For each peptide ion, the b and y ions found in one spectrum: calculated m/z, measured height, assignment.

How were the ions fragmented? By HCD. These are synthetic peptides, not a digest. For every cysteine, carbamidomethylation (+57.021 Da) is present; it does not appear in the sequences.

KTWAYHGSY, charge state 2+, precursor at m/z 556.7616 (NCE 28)
182.081 493 y1
230.150 195 b2
269.113 169 y2
326.135 117 y3
394.198 195 b6++
416.229 52 b3
422.709 389 b7++
463.194 506 y4
466.225 454 b8++
487.266 52 b4
626.257 246 y5
650.330 182 b5
697.294 350 y6
787.389 259 b6
844.410 91 b7
883.373 830 y7
931.442 78 b8
984.421 999 y8

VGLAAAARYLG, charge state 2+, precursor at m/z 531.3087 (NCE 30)
157.097 110 b2
189.123 40 y2
270.181 350 b3
341.218 140 b4
352.187 10 y3
355.719 80 b8++
361.203 20 y7++
396.722 20 y8++
412.255 50 b5
437.251 20 b9++
453.264 20 y9++
483.293 20 b6
493.793 20 b10++
508.288 70 y4
579.325 320 y5
650.362 629 y6
710.431 50 b8
721.399 999 y7
792.436 849 y8
873.494 130 b9
905.520 90 y9
962.542 270 y10

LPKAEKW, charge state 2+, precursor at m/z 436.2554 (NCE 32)
205.097 879 y1
211.144 450 b2
333.192 929 y2
339.239 999 b3
539.319 190 b5
667.414 290 b6

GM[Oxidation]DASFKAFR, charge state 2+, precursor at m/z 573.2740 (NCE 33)
175.119 999 y1
205.064 110 b2
320.091 200 b3
322.187 110 y2
378.214 80 y6++
391.128 40 b4
393.224 230 y3
413.732 200 y7++
471.246 240 y8++
521.319 290 y4
544.763 60 y9++
668.388 310 y5
755.420 659 y6
826.457 290 y7
941.484 719 y8

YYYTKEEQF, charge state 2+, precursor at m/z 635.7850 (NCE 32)
166.086 460 y1
327.134 669 b2
490.197 80 b3
591.245 100 b4
680.325 350 y5
781.373 490 y6
944.436 999 y7
977.425 120 b7
1107.499 180 y8

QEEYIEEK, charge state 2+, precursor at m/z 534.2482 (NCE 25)
147.113 230 y1
258.108 190 b2
276.155 599 y2
341.176 50 y5++
387.151 60 b3
405.198 999 y3
405.698 60 y6++
518.282 899 y4
550.214 20 b4
681.345 490 y5
810.388 390 y6
921.384 20 b7
939.431 70 y7

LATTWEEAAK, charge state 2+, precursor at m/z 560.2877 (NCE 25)
147.113 50 y1
185.128 549 b2
218.150 40 y2
286.176 140 b3
289.187 50 y3
367.179 50 y6++
387.224 20 b4
417.703 50 y7++
418.230 60 y4
468.227 220 y8++
503.746 20 y9++
547.272 190 y5
733.352 559 y6
834.399 420 y7
935.447 999 y8
1006.484 270 y9

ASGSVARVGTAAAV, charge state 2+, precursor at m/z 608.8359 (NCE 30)
118.086 310 y1
159.076 210 b2
189.123 819 y2
216.098 30 b3
260.160 120 y3
303.130 140 b4
315.172 60 b7++
331.198 30 y4
393.217 30 b9++
402.198 90 b5
432.245 20 y5
443.741 220 b10++
473.235 30 b6
479.259 649 b11++
514.778 539 b12++
550.296 170 b13++
588.335 40 y7
629.337 220 b7
728.405 200 b8
744.436 170 y8
785.426 130 b9
815.473 539 y9
886.474 230 b10
914.542 210 y10
957.511 500 b11
1001.574 130 y11
1028.548 999 b12
1058.595 210 y12
1099.585 330 b13

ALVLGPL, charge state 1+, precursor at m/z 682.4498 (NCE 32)
185.128 380 b2
229.155 999 y2
284.197 809 b3
286.176 490 y3
397.281 70 b4
399.260 210 y4
454.302 130 b5
498.329 60 y5
551.355 30 b6

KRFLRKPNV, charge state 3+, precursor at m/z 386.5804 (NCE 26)
118.086 180 y1
232.129 36 y2
329.182 36 y3
351.232 72 b5++
415.280 169 b6++
437.269 24 y7++
457.277 36 y4
463.806 72 b7++
520.827 999 b8++